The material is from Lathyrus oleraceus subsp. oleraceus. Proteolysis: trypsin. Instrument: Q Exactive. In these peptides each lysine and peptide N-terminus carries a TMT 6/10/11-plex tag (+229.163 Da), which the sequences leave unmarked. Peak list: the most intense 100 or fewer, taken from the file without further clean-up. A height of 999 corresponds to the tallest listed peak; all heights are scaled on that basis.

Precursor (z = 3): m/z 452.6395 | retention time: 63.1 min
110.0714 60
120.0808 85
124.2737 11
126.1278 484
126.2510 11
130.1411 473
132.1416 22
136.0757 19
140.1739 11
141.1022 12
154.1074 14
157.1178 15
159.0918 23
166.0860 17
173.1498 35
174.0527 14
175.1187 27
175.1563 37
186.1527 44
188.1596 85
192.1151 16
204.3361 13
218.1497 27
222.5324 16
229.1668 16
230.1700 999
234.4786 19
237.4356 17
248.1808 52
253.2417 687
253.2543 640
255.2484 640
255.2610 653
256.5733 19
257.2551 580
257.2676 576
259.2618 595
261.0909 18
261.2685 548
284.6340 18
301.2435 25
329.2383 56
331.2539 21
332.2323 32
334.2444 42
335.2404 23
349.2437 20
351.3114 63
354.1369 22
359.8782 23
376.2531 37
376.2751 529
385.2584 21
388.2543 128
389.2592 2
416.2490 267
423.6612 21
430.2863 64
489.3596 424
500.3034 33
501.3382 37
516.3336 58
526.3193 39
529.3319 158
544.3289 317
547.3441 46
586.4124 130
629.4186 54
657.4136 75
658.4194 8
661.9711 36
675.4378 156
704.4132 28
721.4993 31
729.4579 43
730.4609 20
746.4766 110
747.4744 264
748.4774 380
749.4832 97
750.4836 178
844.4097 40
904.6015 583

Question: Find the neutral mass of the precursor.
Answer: 1354.897 Da; that is (m/z − 1.00728) times 3.

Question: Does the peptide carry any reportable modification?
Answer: No, nothing to report.

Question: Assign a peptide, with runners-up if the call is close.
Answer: VTNIIPLK
Confidence: near certain

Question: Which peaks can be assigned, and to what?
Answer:
* 230.1700 = whole tag
* 376.2751 = y1
* 126.1278 = reporter
* 130.1411 = reporter
* 489.3596 = y2
* 544.3289 = b3
* 586.4124 = y3
* 657.4136 = b4
* 430.2863 = b2
* 516.3336 = a3
* 329.2383 = b1
* 629.4186 = a4
* 526.3193 = b3-H2O
* 301.2435 = a1
* 658.4194 = b4+i